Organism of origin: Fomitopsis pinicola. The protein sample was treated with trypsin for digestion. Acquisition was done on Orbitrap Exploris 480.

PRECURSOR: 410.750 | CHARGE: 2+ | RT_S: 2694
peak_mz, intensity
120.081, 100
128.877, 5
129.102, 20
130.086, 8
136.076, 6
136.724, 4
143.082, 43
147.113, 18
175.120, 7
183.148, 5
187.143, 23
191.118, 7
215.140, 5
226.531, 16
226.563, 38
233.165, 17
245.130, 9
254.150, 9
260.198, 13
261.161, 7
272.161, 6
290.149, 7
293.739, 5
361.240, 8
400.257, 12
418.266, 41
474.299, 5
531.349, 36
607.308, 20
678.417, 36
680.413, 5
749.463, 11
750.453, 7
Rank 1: AAFLGTLK
Probability: 99%
Modifications: none
Monoisotopic mass: 819.4854 Da
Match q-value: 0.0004
Stretches of unproven order: none
Identified fragments:
| m/z | ion |
|---|---|
| 120.08 | imm. F |
| 129.10 | y1-H2O |
| 130.09 | y1-NH3 |
| 143.08 | b2 |
| 147.11 | y1 |
| 187.14 | internal-TL-CO |
| 215.14 | internal-TL |
| 233.17 | internal-FL-CO |
| 254.15 | internal-LGT-H2O |
| 260.20 | y2 |
| 261.16 | internal-FL |
| 272.16 | internal-LGT |
| 290.15 | b3 |
| 361.24 | y3 |
| 400.26 | y4-H2O |
| 418.27 | y4 |
| 531.35 | y5 |
| 678.42 | y6 |
| 749.46 | y7 |